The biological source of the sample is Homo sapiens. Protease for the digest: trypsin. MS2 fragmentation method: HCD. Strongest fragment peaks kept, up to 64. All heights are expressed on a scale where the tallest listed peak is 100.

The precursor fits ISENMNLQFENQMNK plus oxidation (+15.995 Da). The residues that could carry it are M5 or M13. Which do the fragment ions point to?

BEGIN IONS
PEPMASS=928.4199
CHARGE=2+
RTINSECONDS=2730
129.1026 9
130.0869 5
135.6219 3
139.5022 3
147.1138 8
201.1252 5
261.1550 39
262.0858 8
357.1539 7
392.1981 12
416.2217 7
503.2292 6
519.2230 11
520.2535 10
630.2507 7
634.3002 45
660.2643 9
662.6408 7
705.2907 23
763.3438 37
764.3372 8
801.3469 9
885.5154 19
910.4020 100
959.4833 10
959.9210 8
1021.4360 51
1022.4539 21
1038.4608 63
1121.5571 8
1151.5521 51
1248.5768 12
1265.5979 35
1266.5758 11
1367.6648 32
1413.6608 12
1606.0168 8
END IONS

Site: M5. Peptide: ISENM[+15.9949]NLQFENQMNK. y7+ at 910.4020, y8+ at 1038.4608 and y9+ at 1151.5521 can be explained by M5 but not by M13.

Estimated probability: 99%
Ion assignments:
* 910.4020 = y7+
* 1038.4608 = y8+
* 1021.4360 = y8-NH3+
* 1151.5521 = y9+
* 634.3002 = y5+
* 261.1550 = y2+
* 763.3438 = y6+
* 1265.5979 = y10+
* 705.2907 = b6+
* 392.1981 = y3+
* 1248.5768 = y10-NH3+
* 519.2230 = internal-QFEN
* 520.2535 = y4+
* 129.1026 = y1-H2O+
* 801.3469 = b7-NH3+
* 262.0858 = internal-NM[+15.9949]
* 147.1138 = y1+
* 503.2292 = y4-NH3+
* 201.1252 = b2+
* 130.0869 = y1-NH3+